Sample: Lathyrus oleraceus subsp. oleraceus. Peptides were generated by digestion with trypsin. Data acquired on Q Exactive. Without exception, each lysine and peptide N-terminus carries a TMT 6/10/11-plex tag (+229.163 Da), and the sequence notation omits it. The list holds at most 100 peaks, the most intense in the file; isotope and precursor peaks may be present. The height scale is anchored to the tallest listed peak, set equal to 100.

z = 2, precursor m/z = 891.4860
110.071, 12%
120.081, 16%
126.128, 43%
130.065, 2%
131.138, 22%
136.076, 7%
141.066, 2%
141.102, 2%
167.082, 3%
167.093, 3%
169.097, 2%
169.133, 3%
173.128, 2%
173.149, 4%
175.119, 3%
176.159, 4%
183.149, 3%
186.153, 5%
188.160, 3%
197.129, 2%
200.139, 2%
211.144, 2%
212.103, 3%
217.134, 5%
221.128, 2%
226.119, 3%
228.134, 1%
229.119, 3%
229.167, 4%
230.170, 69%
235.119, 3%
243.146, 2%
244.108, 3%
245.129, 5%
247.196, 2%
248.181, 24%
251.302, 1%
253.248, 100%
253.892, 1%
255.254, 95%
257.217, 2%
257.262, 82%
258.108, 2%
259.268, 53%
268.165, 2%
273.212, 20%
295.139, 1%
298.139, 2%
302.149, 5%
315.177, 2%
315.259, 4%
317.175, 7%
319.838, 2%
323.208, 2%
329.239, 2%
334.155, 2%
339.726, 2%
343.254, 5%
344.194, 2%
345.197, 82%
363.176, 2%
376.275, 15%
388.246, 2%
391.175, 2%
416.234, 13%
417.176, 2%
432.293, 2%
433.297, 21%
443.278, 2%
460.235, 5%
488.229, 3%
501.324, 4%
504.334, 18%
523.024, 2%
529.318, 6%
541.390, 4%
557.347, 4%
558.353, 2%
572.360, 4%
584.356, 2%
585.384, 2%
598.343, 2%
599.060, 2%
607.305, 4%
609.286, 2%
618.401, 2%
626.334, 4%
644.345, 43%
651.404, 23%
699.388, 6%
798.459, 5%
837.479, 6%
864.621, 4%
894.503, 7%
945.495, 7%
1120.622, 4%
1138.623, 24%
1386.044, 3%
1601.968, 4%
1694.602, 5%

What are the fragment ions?
- y1 +K, 376.275
- y2 +G, 433.297
- y3 +A, 504.334
- y4 +F, 651.404
- y5 +W, 837.479
- y6 +G, 894.503
- y8 +PF, 1138.623
- b1 +N(+0.98), 345.197
- b2 +A, 416.234
- b3 +L, 529.318
- b4 +D, 644.345
- b7 +PFG, 945.495
- b4-H2O, 626.334
- a3, 501.324
- PFG internal, 302.149
- FGW internal, 391.175
- DPFG internal, 417.176
- PFGW internal, 488.229
- imm. F, 120.081
- whole tag, 230.170
- tag reporter, 126.128
- tag reporter, 131.138

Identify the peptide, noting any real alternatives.
N(+0.98)ALDPFGWFAGK
ID confidence: secure
Next best: none in contention

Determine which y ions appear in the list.
y1, y2, y3, y4, y5, y6 and y8.

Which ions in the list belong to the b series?
b1, b2, b3, b4 and b7.